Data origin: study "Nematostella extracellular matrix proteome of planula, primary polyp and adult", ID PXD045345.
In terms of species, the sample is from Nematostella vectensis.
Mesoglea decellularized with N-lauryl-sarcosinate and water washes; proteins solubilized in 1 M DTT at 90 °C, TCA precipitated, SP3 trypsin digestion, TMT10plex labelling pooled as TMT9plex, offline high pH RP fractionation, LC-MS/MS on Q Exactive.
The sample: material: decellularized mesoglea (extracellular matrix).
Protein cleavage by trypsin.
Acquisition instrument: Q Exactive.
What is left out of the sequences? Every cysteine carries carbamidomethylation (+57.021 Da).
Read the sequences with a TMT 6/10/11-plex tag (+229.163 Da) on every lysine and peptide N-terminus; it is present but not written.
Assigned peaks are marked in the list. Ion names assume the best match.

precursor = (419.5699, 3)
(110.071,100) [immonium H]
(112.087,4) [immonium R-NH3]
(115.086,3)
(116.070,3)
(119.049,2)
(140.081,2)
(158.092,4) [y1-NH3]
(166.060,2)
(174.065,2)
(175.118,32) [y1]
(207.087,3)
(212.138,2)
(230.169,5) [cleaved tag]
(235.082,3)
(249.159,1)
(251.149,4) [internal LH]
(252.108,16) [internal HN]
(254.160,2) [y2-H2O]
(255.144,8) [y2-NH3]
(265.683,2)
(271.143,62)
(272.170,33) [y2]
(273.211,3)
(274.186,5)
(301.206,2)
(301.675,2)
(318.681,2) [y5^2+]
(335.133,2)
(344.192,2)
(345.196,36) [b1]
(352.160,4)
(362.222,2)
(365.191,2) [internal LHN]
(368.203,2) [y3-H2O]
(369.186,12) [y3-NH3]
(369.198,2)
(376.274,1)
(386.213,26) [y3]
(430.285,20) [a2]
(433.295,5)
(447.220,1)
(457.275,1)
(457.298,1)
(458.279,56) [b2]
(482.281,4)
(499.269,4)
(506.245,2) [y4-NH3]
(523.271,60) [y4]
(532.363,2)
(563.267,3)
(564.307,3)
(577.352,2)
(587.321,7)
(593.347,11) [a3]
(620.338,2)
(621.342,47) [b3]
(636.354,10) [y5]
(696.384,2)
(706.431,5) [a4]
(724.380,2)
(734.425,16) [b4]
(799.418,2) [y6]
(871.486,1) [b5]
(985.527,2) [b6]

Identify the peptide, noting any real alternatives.
DIYLHNPR, probability 0.99

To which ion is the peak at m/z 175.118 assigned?
The ion y1 accounts for m/z 175.118: the last residue (R), charge 1+.

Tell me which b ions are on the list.
b1, b2, b3, b4, b5 and b6.

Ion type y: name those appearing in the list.
y1, y2, y3, y4, y5 and y6.

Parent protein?
Protein DD3-3 (NEMVEDRAFT_v1g237252, A7SGR6), residues 18 to 25.